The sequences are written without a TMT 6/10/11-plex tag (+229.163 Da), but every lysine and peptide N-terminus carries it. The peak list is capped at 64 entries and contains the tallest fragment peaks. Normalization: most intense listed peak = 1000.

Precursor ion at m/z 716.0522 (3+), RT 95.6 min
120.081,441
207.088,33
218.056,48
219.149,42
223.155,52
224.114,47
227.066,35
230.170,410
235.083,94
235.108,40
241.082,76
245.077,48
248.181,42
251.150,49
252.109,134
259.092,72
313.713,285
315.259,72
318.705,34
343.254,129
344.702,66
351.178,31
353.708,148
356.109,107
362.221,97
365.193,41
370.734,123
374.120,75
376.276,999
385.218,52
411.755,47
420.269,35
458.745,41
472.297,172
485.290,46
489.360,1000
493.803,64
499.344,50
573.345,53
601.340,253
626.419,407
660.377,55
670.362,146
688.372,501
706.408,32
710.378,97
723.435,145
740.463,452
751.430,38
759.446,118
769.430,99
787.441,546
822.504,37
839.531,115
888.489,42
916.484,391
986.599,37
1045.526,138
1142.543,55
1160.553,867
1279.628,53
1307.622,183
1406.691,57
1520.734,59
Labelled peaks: y(1) +K at 376.28; y(2) +L at 489.36; y(3) +H at 626.42; y(3)^2+ at 313.71; y(4) +N at 740.46; y(4)^2+ at 370.73; y(5) +V at 839.53; y(5)^2+ at 420.27; y(6) +F at 986.60; y(6)^2+ at 493.80; b(1) +L at 343.25; b(2) +E at 472.30; b(3) +E at 601.34; b(4) +S at 688.37; b(5) +V at 787.44; b(6) +E at 916.48; b(7) +E at 1045.53; b(8) +D at 1160.55; b(9) +F at 1307.62; b(10) +V at 1406.69; b(11) +N at 1520.73; y(4)-NH3 at 723.44; y(4)-NH3^2+ at 362.22; y(5)-NH3 at 822.50; y(5)-NH3^2+ at 411.76; y(6)-NH3^2+ at 485.29; b(4)-H2O at 670.36; b(5)-H2O at 769.43; b(8)-H2O at 1142.54; a(1) at 315.26; a(3) at 573.35; a(4) at 660.38; a(5) at 759.45; a(6) at 888.49; a(9) at 1279.63; p-NH3^3+ at 710.38; int(HL-CO) at 223.16; int(NH-CO) at 224.11; int(ED-H2O) at 227.07; int(EE-H2O) at 241.08; int(ED) at 245.08; int(HL) at 251.15; int(NH) at 252.11; int(EE) at 259.09; int(VNH) at 351.18; int(EED-H2O) at 356.11; int(NHL) at 365.19; int(EED) at 374.12; imm. F at 120.08; whole tag at 230.17
First choice: LEESVEEDFVNHLK, 0.99
Modifications: only the fixed ones | Chemical formula: C90[13C]8H154N20[15N]2O31 | Bond coverage: 13 of 13 | Species: Drosophila melanogaster | Neutral mass: 2145.135 Da | Order not fixed by the main ion series: none

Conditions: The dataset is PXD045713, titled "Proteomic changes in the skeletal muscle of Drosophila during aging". This sample is of Drosophila melanogaster origin. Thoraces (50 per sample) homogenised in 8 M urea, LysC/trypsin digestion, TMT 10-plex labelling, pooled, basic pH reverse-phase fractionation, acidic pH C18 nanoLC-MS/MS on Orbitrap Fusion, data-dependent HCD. The proteins underwent trypsin digestion. Data were collected with HCD fragmentation on Orbitrap Fusion.